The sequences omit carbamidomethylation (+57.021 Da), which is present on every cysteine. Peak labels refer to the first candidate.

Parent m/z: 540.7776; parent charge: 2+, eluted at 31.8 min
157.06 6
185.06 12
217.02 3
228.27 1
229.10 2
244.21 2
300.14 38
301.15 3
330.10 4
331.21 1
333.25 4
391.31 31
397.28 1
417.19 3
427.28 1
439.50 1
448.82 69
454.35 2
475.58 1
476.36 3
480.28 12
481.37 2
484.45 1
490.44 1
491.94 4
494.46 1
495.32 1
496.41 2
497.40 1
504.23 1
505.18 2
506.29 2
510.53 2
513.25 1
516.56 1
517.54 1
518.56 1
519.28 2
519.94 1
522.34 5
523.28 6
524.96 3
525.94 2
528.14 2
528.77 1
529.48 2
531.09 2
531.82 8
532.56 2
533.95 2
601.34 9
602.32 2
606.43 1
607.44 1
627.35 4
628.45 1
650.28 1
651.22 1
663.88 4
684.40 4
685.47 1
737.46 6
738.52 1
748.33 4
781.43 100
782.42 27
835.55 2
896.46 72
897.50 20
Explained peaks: 333.25 y3 +SAR | 480.28 y4 +F | 627.35 y5 +F | 684.40 y6 +G | 781.43 y7 +P | 391.31 y7^2 | 896.46 y8 +D | 448.82 y8^2 | 185.06 b2 +AI | 300.14 b3 +D | 454.35 b5 +PG | 601.34 b6 +F | 748.33 b7 +F | 229.10 y2-NH3 | 531.82 p-H2O^2 | 481.37 y4+i | 602.32 b6+i | 628.45 y5+i | 685.47 y6+i | 782.42 y7+i | 897.50 y8+i
Sequence: AIDPGFFSAR
Posterior probability: 99%
Mods: none

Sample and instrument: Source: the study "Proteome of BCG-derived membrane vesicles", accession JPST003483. Species: Mycobacterium tuberculosis variant bovis BCG. Experimental condition: strain: BCG; material: membrane vesicles; extract: SDS-PAGE in-gel tryptic digest. Digestion was done with trypsin. The peptides were measured on LTQ Orbitrap Velos Pro. MS2 resolution: low (0.5 m/z tolerance).